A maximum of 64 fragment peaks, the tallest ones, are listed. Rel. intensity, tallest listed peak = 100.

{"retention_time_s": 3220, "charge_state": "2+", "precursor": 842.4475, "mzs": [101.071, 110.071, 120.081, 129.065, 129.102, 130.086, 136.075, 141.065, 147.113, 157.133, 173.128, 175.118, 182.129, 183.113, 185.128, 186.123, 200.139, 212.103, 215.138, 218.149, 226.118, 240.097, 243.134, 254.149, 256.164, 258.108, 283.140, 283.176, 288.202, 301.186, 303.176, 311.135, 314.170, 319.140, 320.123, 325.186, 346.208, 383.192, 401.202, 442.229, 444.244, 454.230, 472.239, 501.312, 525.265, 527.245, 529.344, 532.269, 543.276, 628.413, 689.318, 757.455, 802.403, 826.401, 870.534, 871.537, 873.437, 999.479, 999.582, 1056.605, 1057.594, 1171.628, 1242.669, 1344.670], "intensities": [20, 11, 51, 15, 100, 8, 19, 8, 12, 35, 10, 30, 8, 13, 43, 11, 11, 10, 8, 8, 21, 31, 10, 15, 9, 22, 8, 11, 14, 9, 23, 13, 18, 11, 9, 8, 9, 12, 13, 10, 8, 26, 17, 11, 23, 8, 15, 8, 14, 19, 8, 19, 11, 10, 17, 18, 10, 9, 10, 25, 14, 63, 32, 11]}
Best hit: ALEQANGELEVK(glut)IR
Chance of being right: 90%
Modifications: glutarylation on K12 | Chemical formula: C72H122N20O26 | Mass error: -2.1 ppm | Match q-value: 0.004 | Protein's organism: Mus musculus
Ion assignments: 101.07 immonium Q | 157.13 a2 | 175.12 y1 | 185.13 b2 | 288.20 y2 | 314.17 b3 | 442.23 b4 | 1057.59 y8 | 1171.63 y9 | 1242.67 y10

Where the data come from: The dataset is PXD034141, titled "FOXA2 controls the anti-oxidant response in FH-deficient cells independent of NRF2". The sample material stems from Mus musculus. Sample details: strain: Fh1fl/fl cell line; material: cells; genotype: wild type (Fh1 floxed); time: 48 hours culture; extract: RIME immunoprecipitation, on-bead tryptic digest. Enzyme: trypsin. The spectra come from Q Exactive HF, and fragmentation was by HCD.